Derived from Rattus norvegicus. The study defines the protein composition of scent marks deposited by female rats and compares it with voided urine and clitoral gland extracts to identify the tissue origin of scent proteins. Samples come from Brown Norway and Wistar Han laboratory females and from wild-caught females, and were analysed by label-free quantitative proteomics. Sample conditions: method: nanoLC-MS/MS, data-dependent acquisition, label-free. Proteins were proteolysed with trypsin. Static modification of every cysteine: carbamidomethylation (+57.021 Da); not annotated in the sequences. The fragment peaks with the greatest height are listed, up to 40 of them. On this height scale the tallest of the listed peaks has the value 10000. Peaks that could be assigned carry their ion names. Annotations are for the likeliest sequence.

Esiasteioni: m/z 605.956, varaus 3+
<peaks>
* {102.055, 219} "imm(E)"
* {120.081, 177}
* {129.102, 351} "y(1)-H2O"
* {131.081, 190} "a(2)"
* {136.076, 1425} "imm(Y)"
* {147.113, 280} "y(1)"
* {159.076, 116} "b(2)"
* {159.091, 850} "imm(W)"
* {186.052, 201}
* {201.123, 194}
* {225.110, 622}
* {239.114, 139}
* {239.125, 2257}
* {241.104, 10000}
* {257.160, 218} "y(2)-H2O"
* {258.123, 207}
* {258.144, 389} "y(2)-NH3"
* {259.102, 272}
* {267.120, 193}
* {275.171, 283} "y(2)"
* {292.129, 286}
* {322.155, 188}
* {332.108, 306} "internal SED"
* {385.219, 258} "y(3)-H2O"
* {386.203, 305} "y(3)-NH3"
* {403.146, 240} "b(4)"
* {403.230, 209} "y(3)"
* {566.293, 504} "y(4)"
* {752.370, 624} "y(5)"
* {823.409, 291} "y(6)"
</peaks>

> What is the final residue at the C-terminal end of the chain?
Lysine (K)

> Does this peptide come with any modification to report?
No.

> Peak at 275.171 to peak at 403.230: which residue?
A residue mass of 128.059, that of glutamine (Q), matches the observed gap of 128.059.

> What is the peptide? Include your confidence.
1) ASEDIYSNLAWYQQK	99%

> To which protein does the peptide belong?
RCG53375 (rCG_53375, A6KMZ9), residues 45 to 59; it is shared, with other genes numbering 3.

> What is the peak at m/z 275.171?
Ion: y(2). m/z: 275.171. Corresponds to the last 2 residues (QK), charge 1+.

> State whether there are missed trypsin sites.
Missed cleavages: none.